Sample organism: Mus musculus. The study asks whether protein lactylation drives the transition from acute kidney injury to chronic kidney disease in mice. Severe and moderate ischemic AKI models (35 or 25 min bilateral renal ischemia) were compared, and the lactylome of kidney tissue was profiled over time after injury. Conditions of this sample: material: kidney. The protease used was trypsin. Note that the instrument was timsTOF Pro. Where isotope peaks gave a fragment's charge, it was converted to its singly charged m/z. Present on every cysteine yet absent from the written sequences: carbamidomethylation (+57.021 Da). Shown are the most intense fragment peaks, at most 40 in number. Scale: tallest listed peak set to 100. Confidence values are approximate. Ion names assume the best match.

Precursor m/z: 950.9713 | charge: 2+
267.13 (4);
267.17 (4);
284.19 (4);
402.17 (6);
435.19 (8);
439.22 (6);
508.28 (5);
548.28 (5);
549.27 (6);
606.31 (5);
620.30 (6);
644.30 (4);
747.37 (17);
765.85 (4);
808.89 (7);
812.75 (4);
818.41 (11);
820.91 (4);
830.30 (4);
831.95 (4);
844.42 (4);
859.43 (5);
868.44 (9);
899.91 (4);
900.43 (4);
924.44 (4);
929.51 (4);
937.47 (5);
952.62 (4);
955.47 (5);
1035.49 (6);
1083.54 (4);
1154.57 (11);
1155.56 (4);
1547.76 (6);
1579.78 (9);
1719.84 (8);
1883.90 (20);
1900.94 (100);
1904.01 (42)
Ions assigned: 267.13 is y2 | 439.22 is y4 | 868.44 is y8 | 955.47 is y9 | 1083.54 is y10 | 1154.57 is y11 | 435.19 is b4 | 548.28 is b5 | 747.37 is b7 | 818.41 is b8 | 937.47 is y9-H2O | 808.89 is b16-H2O^2 | 859.43 is b17-H2O^2 | 1900.94 is prec
Peptide candidates: {"GYDVIAQAQSGTGK[+86.0368]TATF": 0.40}
Observed mass: 1899.928 Da